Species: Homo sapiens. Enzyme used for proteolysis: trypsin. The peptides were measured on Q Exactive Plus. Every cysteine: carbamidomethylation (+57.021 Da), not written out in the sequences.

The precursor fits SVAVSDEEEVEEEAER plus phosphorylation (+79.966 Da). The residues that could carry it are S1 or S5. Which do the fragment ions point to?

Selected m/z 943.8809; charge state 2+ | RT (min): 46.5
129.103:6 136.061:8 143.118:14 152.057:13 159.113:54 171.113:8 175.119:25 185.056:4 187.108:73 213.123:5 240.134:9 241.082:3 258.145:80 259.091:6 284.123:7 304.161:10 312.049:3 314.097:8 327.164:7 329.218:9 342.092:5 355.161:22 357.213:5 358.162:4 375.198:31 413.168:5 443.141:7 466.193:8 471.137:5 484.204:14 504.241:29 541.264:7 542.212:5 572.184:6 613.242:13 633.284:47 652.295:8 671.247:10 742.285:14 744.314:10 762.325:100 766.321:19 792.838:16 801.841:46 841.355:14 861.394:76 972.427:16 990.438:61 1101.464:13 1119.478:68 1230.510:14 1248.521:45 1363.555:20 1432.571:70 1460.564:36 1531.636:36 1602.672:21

With the modification on S5 there is a fit to b2 at 187.108, b3 at 258.145 and b4 at 357.213; with it on S1 there is not. The site of modification is S5; the peptide is SVAVS(+79.97)DEEEVEEEAER.

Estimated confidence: near certain
Labelled peaks: internal-VA-CO at 143.118, a2 at 159.113, internal-VA at 171.113, y1 at 175.119, b2 at 187.108, b3-H2O at 240.134, internal-EE-H2O at 241.082, b3 at 258.145, internal-EE at 259.091, y2 at 304.161, a4 at 329.218, b4 at 357.213, internal-EEV at 358.162, y3 at 375.198, y4 at 504.241, b6-H3PO4 at 541.264, y5 at 633.284, y6-H2O at 744.314, y6 at 762.325, y13-H3PO4(2+) at 766.321, y14-H3PO4(2+) at 801.841, y7 at 861.394, y8-H2O at 972.427, y8 at 990.438, y9-H2O at 1101.464, y9 at 1119.478, y10-H2O at 1230.510, y10 at 1248.521, y11 at 1363.555, y12-H3PO4 at 1432.571, y13-H3PO4 at 1531.636, y14-H3PO4 at 1602.672